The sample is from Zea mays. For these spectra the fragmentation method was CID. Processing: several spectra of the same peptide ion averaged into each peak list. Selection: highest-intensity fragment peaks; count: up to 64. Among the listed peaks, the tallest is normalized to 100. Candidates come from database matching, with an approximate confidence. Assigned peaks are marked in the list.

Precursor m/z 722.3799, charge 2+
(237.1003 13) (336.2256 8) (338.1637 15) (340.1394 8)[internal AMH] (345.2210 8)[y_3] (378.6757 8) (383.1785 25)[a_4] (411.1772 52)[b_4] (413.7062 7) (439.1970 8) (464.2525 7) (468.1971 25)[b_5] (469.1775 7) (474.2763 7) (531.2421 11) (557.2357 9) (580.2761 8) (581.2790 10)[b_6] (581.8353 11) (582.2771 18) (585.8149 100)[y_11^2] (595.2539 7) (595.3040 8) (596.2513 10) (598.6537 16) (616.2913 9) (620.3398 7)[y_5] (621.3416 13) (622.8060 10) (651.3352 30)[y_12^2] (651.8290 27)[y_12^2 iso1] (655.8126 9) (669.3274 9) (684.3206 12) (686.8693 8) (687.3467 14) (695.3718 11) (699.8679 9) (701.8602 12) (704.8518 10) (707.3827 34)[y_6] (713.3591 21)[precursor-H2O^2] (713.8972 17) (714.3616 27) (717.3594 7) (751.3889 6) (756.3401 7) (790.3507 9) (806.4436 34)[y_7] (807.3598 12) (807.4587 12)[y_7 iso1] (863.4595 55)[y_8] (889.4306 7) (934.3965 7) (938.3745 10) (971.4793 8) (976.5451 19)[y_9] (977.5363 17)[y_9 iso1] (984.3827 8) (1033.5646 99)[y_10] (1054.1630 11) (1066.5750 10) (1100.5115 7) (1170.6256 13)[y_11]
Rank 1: AAMHGLGVSFQGLR, 0.99
PTMs: none
Molecular formula: C63H102N20O17S
Calculated mass: 1442.7453 Da
Bond coverage: 9 of 13
Stretches of unproven order: F10-Q11, G12-R14